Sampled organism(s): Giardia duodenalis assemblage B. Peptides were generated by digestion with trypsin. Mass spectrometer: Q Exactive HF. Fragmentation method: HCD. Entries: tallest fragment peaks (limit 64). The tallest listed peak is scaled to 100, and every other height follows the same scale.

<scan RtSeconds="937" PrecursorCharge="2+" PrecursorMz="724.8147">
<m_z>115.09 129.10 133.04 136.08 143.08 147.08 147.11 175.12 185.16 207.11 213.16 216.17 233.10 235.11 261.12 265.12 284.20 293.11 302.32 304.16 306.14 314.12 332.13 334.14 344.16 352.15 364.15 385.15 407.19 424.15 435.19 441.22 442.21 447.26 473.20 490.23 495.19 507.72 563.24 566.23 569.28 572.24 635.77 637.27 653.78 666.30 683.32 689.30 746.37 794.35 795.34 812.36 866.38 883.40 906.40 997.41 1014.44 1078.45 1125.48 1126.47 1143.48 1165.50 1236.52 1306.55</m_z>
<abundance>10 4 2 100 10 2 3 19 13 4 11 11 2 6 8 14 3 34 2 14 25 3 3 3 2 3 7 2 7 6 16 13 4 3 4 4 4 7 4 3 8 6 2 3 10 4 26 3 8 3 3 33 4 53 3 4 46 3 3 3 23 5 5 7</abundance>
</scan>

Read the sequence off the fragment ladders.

Taking the precursor at m/z 724.8147 with its charge of 2+, we get a neutral mass of 1447.615 Da.

Start at 19.018 (water plus a proton) and follow the y series from the C-terminus:
y1 175.12: +156.10 = R
y2 304.16: +129.04 = E
y3 441.22: +137.06 = H
y4 569.28: +128.06 = Q
y5 683.32: +114.04 = N
y6 812.36: +129.04 = E
y7 883.40: +71.04 = A
y8 1014.44: +131.04 = M
y9 1143.48: +129.04 = E
y10 1306.55: +163.07 = Y
What is left from the last y ion to MH+: 142.07 = perhaps A + A

Stepping through the b ions from the N-terminus, beginning from a proton (1.007):
b2 143.08: +142.07 = perhaps A + A
b3 306.14: +163.06 = Y
b4 435.19: +129.05 = E
b5 566.23: +131.04 = M
b6 637.27: +71.04 = A

Partial sequence: [gap 142.07]YEMAENQHER.

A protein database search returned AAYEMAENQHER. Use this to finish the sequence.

The gap of 142.07 is AA, calculated 142.074.
Total: 1447.615 Da calculated, 1447.615 Da from the precursor.

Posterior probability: 0.99
Assignments: a(2)+ 115.09, imm. Y 136.08, b(2)+ 143.08, y(1)+ 175.12, internal AY-CO 207.11, internal AY 235.11, internal YE-CO 265.12, internal YE 293.11, y(2)+ 304.16, b(3)+ 306.14, internal EMA-H2O 314.12, internal EMA 332.13, internal AYE 364.15, a(4)+ 407.19, internal YEM 424.15, b(4)+ 435.19, y(3)+ 441.22, internal AYEM 495.19, y(8)++ 507.72, y(9)-H2O++ 563.24, b(5)+ 566.23, y(4)+ 569.28, y(9)++ 572.24, b(6)+ 637.27, y(10)++ 653.78, y(5)-NH3+ 666.30, y(5)+ 683.32, y(6)-H2O+ 794.35, y(6)-NH3+ 795.34, y(6)+ 812.36, y(7)-NH3+ 866.38, y(7)+ 883.40, y(8)-NH3+ 997.41, y(8)+ 1014.44, y(9)-H2O+ 1125.48, y(9)+ 1143.48, y(10)+ 1306.55